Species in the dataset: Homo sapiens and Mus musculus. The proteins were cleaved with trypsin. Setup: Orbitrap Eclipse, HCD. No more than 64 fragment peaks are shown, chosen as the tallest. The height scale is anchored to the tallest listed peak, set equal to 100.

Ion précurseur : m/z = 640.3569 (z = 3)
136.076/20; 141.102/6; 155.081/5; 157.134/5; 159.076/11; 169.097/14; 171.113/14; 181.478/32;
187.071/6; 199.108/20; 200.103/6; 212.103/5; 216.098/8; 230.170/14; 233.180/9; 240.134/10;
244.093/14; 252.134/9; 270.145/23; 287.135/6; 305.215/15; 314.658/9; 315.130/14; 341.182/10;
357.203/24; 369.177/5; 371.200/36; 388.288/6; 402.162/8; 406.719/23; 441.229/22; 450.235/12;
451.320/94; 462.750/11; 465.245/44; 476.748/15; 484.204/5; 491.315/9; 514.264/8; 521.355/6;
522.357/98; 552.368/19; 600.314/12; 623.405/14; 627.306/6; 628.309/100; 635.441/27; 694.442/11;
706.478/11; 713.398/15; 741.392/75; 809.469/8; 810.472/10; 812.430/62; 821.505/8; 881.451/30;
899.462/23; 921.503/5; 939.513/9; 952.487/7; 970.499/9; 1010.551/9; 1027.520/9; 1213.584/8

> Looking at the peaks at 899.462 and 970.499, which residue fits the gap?
The peaks are 71.037 apart, matching alanine (A) with residue mass 71.037.

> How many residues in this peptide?
13 residues long.

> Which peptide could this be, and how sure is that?
1. (tmtpro)-C(cam)YIASAGADALAK(tmtpro), 0.99

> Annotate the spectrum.
b2: 628.309
y2: 522.357
y1: 451.320
b3: 741.392
b4: 812.430
b1: 465.245
b5-H2O: 881.451
y3: 635.441
b5: 899.462
immonium Y: 136.076
a3: 713.398
tag ion: 305.215
int AGAD: 315.130
int GAD: 244.093
a2: 600.314
y4: 706.478
int AS: 159.076
b7: 1027.520
b6: 970.499
int SAG: 216.098
y5: 821.505
b9: 1213.584
b6-H2O: 952.487
int AGA: 200.103
int AD: 187.071
int ASAG: 287.135

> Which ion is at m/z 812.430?
The ion b4 accounts for m/z 812.430: the first 4 residues (CYIA), charge 1+.

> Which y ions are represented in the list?
y1, y2, y3, y4 and y5.

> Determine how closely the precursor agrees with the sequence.
Calculated m/z 640.3566 implies an error of +0.5 ppm.

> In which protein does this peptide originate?
Striatin (STRN, O43815, Homo sapiens), residues 765 to 777 (not unique: other genes encoding it, 1).